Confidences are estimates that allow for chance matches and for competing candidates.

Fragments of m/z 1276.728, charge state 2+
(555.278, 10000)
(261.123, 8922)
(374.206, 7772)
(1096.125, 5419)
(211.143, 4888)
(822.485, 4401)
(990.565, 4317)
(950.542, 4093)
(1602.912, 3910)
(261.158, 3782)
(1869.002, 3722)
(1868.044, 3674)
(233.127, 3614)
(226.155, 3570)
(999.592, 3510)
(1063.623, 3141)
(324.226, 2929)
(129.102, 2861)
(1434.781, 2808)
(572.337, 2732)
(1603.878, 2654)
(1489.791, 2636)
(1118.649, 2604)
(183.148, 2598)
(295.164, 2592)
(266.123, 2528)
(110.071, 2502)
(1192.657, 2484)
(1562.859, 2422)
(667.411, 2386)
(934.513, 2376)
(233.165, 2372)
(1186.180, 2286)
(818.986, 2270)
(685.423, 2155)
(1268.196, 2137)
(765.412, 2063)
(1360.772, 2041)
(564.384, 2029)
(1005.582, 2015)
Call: IFTPLLHQIELEKPKPIPYIY
Confidence: near certain
Formula: C126H194N26O30; Share of listed intensity explained: 89%; Bonds covered: 14 of 20; From protein: Glucose-6-phosphate 1-dehydrogenase (G6PD, P11413); Precursor neutral mass: 2551.441 Da; Order not shown by the fragments: I1-F2, P4-L5, L11-E12, P14-K15, P16-I17, P18-Y19
Annotated peaks:
(555.278, 10000) [y4]
(261.123, 8922) [internal PY]
(374.206, 7772) [internal IPY]
(1096.125, 5419) [y18 2+]
(211.143, 4888) [internal PL]
(822.485, 4401) [b7]
(990.565, 4317) [y8]
(950.542, 4093) [b8]
(1602.912, 3910) [y13]
(261.158, 3782) [b2]
(1869.002, 3722) [none]
(1868.044, 3674) [y15]
(233.127, 3614) [internal PY-CO]
(226.155, 3570) [internal KP]
(999.592, 3510) [b17 2+]
(1063.623, 3141) [b9]
(324.226, 2929) [internal PLL]
(129.102, 2861) [none]
(1434.781, 2808) [b12]
(572.337, 2732) [b5]
(1603.878, 2654) [none]
(1489.791, 2636) [y12]
(1118.649, 2604) [y9]
(183.148, 2598) [internal PL-CO]
(295.164, 2592) [y2]
(266.123, 2528) [internal HQ]
(110.071, 2502) [imm(H)]
(1192.657, 2484) [b10]
(1562.859, 2422) [b13]
(667.411, 2386) [b6-H2O]
(934.513, 2376) [y15 2+]
(233.165, 2372) [a2]
(1186.180, 2286) [b20 2+]
(818.986, 2270) [none]
(685.423, 2155) [b6]
(1268.196, 2137) [precursor-NH3 2+]
(765.412, 2063) [y6]
(1360.772, 2041) [y11]
(564.384, 2029) [none]
(1005.582, 2015) [none]

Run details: In terms of species, the sample is from Homo sapiens. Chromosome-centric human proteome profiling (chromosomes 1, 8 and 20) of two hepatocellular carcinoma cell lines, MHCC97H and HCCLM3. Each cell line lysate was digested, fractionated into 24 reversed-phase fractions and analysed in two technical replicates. Experimental condition: run type: fraction series; strain: MHCC97H; material: cells; health: hepatocellular carcinoma; method: Q Exactive, data-dependent LC-MS/MS. Fragmentation type: HCD.